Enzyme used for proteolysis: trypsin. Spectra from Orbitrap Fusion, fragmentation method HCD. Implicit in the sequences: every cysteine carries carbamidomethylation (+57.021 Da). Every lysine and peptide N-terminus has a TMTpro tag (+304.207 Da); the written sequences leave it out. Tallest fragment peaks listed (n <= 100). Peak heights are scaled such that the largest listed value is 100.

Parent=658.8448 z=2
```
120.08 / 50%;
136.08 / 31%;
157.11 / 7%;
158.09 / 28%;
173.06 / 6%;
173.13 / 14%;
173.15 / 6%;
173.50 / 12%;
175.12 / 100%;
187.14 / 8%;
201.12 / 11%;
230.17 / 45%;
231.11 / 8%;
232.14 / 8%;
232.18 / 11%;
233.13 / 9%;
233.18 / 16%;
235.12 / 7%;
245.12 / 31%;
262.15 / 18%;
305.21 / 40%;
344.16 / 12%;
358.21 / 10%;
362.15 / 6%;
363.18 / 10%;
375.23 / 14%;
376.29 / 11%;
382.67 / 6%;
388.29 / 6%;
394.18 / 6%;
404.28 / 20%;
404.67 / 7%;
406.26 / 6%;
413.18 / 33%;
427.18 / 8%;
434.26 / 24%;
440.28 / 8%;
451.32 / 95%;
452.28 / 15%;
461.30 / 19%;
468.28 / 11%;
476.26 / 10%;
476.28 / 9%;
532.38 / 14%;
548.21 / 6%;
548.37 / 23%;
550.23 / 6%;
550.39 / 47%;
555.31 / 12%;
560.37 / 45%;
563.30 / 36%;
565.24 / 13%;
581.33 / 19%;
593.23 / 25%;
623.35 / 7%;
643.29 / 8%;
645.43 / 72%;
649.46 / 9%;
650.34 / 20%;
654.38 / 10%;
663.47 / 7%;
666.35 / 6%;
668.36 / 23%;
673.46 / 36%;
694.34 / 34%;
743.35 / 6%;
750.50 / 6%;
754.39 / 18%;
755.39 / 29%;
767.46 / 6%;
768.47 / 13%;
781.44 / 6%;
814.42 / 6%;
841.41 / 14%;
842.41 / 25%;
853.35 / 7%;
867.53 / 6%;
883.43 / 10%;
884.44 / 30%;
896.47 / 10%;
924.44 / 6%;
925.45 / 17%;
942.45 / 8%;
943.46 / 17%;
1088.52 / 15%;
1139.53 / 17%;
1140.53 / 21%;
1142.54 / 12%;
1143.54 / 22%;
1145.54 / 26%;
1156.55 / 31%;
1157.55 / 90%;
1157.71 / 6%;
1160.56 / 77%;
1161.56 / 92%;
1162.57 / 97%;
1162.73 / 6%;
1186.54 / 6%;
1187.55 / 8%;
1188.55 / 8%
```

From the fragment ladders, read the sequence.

At charge 2+, a precursor m/z of 658.8448 gives a neutral mass of 1315.675 Da.

The y series is read from the C-terminus and starts from water plus a proton (19.018):
y1 175.12: +156.10 = R
y2 262.15: +87.03 = S
y3 375.23: +113.08 = L/I
y4 476.28: +101.05 = T
y5 623.35: +147.07 = F
y6 754.39: +131.04 = M
y7 883.43: +129.04 = E
The last y ion falls 433.25 short of MH+, which corresponds to E with the terminal +304.21

Take a proton (1.007) as the start and read the b series from the N-terminus:
b1 434.26: +433.25 = E with the terminal +304.21
b2 563.30: +129.04 = E
b3 694.34: +131.04 = M
b4 841.41: +147.07 = F
b5 942.45: +101.04 = T
Step from the final b ion to the whole peptide (MH+ - H2O): 356.22 = an unresolved gap

The match is the peptide EEMFTLSR. Its calculated mass is 1315.677 Da. Telling L from I takes more than these masses.

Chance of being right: 99%
Fragment matches: F immonium 120.08; y1-H2O 157.11; y1-NH3 158.09; y1 175.12; y2-NH3 245.12; y2 262.15; whole tag 305.21; y3-NH3 358.21; y3 375.23; a1 406.26; b1 434.26; y4 476.28; b2 563.30; y5 623.35; a3 666.35; b3 694.34; y6 754.39; b4 841.41; y7 883.43; b5-H2O 924.44; b5 942.45